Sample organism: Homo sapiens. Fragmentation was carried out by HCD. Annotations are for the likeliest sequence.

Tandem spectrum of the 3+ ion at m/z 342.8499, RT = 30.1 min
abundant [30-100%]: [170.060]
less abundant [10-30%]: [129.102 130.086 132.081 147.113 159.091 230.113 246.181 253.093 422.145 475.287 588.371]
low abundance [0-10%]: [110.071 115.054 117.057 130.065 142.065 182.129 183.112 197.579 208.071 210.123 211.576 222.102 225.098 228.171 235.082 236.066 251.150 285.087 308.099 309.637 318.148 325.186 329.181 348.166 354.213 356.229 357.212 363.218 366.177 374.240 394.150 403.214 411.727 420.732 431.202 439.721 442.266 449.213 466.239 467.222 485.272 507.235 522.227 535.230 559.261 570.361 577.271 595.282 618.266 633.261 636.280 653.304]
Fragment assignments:
immonium H	110.071
y1-H2O	129.102
y1-NH3	130.086
y1	147.113
immonium W	159.091
y2-H2O	228.171
y2	246.181
b5-H2O 2+	318.148
internal TQV	329.181
y6-H2O 2+	354.213
y3-H2O	356.229
y3-NH3	357.212
y6 2+	363.218
internal DHL	366.177
y3	374.240
y7-H2O 2+	411.727
y7 2+	420.732
internal LTQV	442.266
internal DHLT	467.222
y4	475.287
y5-H2O	570.361
y5	588.371
b5	653.304
ID: WDHLTQVK
Confidence: confident, 99%
PTMs: none
Molecular formula: C47H71N13O13
Calculated mass: 1025.5294 Da
Error: -1.5 ppm
Protein: Enoyl-CoA hydratase, mitochondrial (ECHS1, P30084)
Protein positions: 120-127
Species: Homo sapiens
Measured neutral mass: 1025.528 Da